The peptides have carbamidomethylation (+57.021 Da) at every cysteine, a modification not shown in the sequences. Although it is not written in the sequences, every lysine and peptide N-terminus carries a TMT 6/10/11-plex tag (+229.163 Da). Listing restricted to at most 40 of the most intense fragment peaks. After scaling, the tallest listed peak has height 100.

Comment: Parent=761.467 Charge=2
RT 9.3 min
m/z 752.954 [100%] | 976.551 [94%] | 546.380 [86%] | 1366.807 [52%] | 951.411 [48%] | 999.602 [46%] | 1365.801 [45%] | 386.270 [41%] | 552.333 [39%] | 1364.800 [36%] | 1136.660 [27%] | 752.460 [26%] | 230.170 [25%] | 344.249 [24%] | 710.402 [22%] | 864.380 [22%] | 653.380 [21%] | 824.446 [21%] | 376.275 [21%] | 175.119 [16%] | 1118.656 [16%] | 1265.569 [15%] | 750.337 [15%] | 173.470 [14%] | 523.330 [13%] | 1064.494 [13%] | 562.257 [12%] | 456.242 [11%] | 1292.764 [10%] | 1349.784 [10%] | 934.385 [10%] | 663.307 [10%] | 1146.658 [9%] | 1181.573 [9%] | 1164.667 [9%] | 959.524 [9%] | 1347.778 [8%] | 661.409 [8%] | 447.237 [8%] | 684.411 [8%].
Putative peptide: RHPAAVDGLK [very high, 99%]
Cleavages seen: 5 of 9
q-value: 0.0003
Protein: AMP-dependent synthetase/ligase domain-containing protein (CTHT_0030170, G0S3P9)
Location: 36-45
Neutral mass: 1520.919 Da
Stretches of unproven order: P3-V6, G8-L9
Fragment assignments: y1+ = 376.275, y3+ = 546.380, y4+ = 661.409, y8+ = 999.602, y9+ = 1136.660, b1+ = 386.270, b2+ = 523.330, b7+ = 976.551, b9+ = 1146.658, y9-H2O+ = 1118.656, b7-NH3+ = 959.524, precursor-H2O++ = 752.460, precursor-NH3++ = 752.954, whole tag = 230.170

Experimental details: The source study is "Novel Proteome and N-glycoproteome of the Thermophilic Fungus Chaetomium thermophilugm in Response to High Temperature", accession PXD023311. The specimen is from Thermochaetoides thermophila. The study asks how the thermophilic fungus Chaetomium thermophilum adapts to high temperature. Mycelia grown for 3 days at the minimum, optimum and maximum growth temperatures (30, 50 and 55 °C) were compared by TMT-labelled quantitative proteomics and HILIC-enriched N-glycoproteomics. Recorded for this sample: strain: CGMCC 3.17990; material: mycelium; medium: CCM medium; time: 3 days growth; temperature: 30, 50 and 55 °C mixed in one TMT set; fraction: 13. The proteins underwent trypsin digestion. Fragment spectra were generated by HCD and measured on Q Exactive Plus.